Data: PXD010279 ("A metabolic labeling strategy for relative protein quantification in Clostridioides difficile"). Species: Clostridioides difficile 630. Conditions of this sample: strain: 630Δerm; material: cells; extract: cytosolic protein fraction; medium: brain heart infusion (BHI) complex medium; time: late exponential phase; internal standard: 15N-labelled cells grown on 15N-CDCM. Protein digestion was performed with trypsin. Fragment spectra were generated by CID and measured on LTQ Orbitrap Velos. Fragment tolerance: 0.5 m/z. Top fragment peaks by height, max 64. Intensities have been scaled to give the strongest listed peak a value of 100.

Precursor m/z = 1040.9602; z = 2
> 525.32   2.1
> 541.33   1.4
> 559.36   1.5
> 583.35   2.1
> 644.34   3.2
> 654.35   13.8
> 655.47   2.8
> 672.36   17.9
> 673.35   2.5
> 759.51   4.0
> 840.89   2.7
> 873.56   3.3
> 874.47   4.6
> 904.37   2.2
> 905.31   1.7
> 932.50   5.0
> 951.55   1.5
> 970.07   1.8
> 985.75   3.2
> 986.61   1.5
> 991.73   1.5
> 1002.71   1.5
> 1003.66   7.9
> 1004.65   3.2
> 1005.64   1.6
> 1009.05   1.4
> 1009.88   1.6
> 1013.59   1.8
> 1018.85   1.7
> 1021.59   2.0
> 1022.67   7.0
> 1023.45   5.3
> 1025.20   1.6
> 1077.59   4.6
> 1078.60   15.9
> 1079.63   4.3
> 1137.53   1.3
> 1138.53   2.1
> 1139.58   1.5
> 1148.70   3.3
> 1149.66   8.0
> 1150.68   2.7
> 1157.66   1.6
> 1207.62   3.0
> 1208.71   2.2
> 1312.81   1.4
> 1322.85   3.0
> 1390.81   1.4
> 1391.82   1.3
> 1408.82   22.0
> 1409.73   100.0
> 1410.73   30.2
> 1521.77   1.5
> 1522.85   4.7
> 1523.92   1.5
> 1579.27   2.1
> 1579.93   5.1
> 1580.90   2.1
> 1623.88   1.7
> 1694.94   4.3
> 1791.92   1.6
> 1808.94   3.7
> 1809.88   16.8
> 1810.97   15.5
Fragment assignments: b6-H2O = 541.33; b6 = 559.36; a7 = 644.34; b7-H2O = 654.35; b7 = 672.36; b7 isotope = 673.35; y7 = 759.51; y8 = 874.47; b9 = 932.50; b10-H2O = 985.75; b10 = 1003.66; b10 isotope = 1004.65; y9 = 1021.59; y10 = 1078.60; y10 isotope = 1079.63; y11 = 1149.66; y11 isotope = 1150.68; b12 = 1207.62; b12 isotope = 1208.71; b13 = 1322.85; y13 = 1409.73; y13 isotope = 1410.73; y14 = 1522.85; y14 isotope = 1523.92; y15 = 1579.93; y15 isotope = 1580.90; b17 = 1694.94; b18 or y17 = 1809.88
Call: AAEETGLPYAGFDGDQ[+0.9840]ADPR [0.95]
Monoisotopic mass: 2079.9021 Da
Matched intensity: 71%
Cleavages seen: 9 of 19
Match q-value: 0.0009
Order not fixed by the main ion series: A1-T5, P8-Y9, G14-A17, D18-R20